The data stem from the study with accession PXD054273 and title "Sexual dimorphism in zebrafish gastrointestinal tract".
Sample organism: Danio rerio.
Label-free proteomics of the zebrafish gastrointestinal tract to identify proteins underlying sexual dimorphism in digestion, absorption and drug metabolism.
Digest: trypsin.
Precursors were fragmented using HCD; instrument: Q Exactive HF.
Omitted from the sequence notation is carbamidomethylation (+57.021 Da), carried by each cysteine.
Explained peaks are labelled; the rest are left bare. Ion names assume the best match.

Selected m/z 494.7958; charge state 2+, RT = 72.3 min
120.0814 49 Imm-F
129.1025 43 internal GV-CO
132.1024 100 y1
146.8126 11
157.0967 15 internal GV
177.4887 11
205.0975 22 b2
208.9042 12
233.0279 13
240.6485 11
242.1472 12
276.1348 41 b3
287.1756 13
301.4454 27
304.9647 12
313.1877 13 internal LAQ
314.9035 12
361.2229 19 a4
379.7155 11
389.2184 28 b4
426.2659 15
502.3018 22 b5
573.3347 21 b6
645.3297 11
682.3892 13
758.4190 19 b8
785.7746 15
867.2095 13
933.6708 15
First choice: FGAILAQGVL, 99%
PTMs: none | Elemental formula: C47H77N11O12 | Share of listed intensity explained: 64% | Neutral mass: 987.577 Da | Cleavage: one end was not made by the enzyme | Stretches of unproven order: F1-G2, Q7-G8